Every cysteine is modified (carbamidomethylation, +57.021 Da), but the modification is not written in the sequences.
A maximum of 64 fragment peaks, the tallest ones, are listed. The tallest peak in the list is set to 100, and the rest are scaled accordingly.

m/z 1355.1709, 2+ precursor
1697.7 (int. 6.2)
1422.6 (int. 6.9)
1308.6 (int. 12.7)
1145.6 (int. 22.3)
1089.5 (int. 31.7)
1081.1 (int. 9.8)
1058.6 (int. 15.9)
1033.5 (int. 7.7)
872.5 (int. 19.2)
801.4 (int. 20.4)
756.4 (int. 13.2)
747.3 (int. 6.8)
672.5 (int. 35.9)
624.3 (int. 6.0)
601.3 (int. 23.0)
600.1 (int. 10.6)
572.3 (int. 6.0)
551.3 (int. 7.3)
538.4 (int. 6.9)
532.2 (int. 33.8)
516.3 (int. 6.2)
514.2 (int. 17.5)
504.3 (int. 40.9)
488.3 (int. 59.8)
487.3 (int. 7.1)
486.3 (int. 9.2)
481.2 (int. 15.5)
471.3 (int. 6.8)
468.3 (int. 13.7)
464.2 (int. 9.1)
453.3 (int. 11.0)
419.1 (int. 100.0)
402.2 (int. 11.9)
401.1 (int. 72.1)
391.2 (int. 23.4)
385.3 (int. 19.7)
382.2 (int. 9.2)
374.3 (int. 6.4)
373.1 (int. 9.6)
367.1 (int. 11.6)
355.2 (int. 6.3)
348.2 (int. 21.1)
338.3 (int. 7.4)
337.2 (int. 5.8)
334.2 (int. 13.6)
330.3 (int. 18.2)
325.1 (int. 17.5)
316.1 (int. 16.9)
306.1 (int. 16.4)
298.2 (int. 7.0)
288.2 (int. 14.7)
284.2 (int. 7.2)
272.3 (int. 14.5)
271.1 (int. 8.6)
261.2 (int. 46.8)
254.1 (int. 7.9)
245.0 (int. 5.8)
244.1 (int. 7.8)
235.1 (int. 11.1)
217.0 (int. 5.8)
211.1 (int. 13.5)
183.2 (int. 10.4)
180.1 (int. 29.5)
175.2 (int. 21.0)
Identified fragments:
  175.2 y1
  244.1 b2-NH3
  261.2 b2
  271.1 y2-NH3
  288.2 y2
  330.3 b3-H2O
  348.2 b3
  391.2 a4
  401.1 b4-H2O or y3
  419.1 b4
  471.3 y4-NH3
  488.3 y4
  504.3 a5
  514.2 b5-H2O
  532.2 b5
  601.3 y5 or a6
  672.5 y6
  801.4 y7
  872.5 y8
  1058.6 y9
  1089.5 y19^2+
  1145.6 y10
  1308.6 y11
  1422.6 y12
  1697.7 y14
Interpretation: LM(ox)SAIPLNGVCDNYSWAEAISLLR, 99%
Calculated monoisotopic mass: 2708.3302 Da; Bond coverage: 15 of 23; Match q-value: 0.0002; Observed mass: 2708.327 Da; Order not fixed by the main ion series: L1-M2, P6-V10, C11-D12, A19-I20, S21-L22

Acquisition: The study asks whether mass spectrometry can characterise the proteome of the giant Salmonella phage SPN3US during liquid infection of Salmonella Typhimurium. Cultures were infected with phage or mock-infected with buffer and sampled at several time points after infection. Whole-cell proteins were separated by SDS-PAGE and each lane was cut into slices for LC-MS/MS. Sample details: organism: Salmonella enterica serovar Typhimurium; material: cells; medium: M9CA medium with glucose. Protein cleavage by trypsin. Data were collected on Orbitrap Fusion Lumos. Fragment tolerance: 0.5 m/z.